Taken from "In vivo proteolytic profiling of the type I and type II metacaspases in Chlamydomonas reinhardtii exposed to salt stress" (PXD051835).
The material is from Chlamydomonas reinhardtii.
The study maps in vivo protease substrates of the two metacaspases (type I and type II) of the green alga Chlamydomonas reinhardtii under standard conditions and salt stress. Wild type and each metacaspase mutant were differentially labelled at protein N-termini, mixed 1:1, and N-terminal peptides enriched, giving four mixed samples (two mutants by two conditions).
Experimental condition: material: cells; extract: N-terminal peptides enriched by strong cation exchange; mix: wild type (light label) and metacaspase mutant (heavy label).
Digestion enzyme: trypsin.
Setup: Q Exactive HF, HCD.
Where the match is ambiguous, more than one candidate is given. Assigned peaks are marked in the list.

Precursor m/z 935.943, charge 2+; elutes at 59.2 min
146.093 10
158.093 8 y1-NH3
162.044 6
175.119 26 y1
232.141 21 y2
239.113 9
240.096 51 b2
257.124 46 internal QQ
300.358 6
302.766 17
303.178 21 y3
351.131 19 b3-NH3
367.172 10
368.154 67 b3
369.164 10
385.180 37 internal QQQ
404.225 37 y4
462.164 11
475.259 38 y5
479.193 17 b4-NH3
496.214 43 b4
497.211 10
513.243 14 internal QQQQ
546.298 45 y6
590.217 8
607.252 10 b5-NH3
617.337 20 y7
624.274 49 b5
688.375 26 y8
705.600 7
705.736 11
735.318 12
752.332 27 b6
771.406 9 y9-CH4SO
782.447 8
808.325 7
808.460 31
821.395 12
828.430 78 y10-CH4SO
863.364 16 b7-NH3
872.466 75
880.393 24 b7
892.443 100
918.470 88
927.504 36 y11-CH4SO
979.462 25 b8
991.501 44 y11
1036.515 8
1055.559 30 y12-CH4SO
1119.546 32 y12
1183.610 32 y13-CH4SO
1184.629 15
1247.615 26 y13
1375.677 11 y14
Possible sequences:
1. [Gln->pyro-Glu]-QQQQQQQVGM[Oxidation]AAAATAGR (0.99)
Source protein: Polymerase nucleotidyl transferase domain-containing protein (CHLRE_12g552650v5, A0A2K3D616)
Position in protein: 1340-1357
Species: Chlamydomonas reinhardtii
Precursor neutral mass: 1869.871 Da